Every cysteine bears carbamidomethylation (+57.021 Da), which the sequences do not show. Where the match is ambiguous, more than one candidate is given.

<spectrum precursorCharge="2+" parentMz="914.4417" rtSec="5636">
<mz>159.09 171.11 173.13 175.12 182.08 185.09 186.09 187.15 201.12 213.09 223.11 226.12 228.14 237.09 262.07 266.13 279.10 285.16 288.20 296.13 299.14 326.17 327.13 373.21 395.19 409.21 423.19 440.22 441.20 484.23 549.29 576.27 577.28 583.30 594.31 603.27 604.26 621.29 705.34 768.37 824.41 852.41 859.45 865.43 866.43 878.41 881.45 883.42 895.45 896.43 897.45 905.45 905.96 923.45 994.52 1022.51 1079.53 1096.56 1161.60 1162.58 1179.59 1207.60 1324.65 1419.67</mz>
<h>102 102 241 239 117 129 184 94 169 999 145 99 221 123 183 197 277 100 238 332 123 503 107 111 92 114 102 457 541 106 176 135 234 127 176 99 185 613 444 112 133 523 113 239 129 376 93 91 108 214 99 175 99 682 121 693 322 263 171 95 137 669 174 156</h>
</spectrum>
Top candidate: YYLHQFAVGQPDLNY
Match probability: 99%
Could also be: none
Mods: none
Formula: C87H118N20O24
Error: +3.3 ppm
Bond coverage: 12 of 14
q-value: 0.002
Protein's organism: Bombyx mori
Measured neutral mass: 1826.869 Da
Peptide ends: one end was not made by the enzyme
Order taken from the database: P11-D12
Matched peaks: 171.11 is internal AV, 182.08 is y1, 185.09 is internal PD-CO, 186.09 is internal GQ, 213.09 is internal PD, 226.12 is internal QP, 228.14 is internal LN, 266.13 is internal HQ, 279.10 is y2-NH3, 285.16 is internal VGQ, 296.13 is y2, 299.14 is a2, 326.17 is internal PDL, 327.13 is b2, 409.21 is y3, 440.22 is b3, 549.29 is a4, 577.28 is b4, 603.27 is y5-H2O, 604.26 is y5-NH3, 621.29 is y5, 705.34 is b5, 824.41 is a6, 852.41 is b6, 895.45 is a7, 905.45 is y8, 923.45 is b7, 994.52 is a8, 1022.51 is b8, 1079.53 is b9, 1207.60 is b10, 1419.67 is b12

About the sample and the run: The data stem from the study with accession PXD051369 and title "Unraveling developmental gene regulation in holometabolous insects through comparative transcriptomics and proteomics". The specimen is from Bombyx mori. Experimental condition: material: whole animal; time: pupa, day 3 post-pupation; stage: pupa. Enzymatic digestion was performed using trypsin. MS instrument: Orbitrap Exploris 480 | fragmentation: HCD.